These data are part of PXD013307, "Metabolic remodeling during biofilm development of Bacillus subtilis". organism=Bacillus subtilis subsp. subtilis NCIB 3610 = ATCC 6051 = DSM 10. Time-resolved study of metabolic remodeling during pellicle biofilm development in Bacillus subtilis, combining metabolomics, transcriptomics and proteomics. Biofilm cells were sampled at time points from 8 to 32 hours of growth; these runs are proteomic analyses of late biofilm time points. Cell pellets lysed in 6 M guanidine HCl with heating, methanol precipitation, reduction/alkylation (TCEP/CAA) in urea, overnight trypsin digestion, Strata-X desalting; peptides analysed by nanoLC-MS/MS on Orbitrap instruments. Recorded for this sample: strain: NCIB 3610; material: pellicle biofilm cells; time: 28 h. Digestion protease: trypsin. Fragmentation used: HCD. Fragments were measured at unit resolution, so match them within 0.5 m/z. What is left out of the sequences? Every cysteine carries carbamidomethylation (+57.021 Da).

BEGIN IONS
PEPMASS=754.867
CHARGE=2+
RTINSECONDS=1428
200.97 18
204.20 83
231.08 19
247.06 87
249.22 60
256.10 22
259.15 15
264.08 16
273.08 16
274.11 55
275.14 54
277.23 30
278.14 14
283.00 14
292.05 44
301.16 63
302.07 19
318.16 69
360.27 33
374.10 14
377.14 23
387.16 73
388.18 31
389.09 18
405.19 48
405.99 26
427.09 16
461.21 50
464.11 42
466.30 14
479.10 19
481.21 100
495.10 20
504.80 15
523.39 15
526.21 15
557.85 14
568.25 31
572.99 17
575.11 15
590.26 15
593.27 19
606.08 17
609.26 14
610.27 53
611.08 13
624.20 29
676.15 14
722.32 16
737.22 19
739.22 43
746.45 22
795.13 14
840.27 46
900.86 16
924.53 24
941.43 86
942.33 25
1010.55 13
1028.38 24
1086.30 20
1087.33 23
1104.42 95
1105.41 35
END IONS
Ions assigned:
y2: 204.20
a2: 264.08
b2-H2O: 274.11
b2: 292.05
y3: 318.16
a3: 377.14
b3-H2O: 387.16
b3: 405.19
y4: 481.21
b4: 568.25
y10++: 609.26
y5: 610.27
y5 isotope: 611.08
y6: 739.22
y7: 840.27
y8: 941.43
y8 isotope: 942.33
b8: 1028.38
y9: 1104.42
y9 isotope: 1105.41
Proposed sequence: KYLYTTEEYNGK
Match probability: 0.99
Runners-up: none
Elemental formula: C69H101N15O23 | Theoretical neutral mass: 1507.7195 Da | Explained intensity: 48% | Cleavages seen: 9 of 11 | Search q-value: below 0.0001 | Source protein: Signal transduction histidine-protein kinase/phosphatase DegS (degS, P13799) | Protein's organism: Bacillus subtilis | Measured neutral mass: 1507.719 Da | Residues whose order the peaks leave open: K1-Y2, G11-K12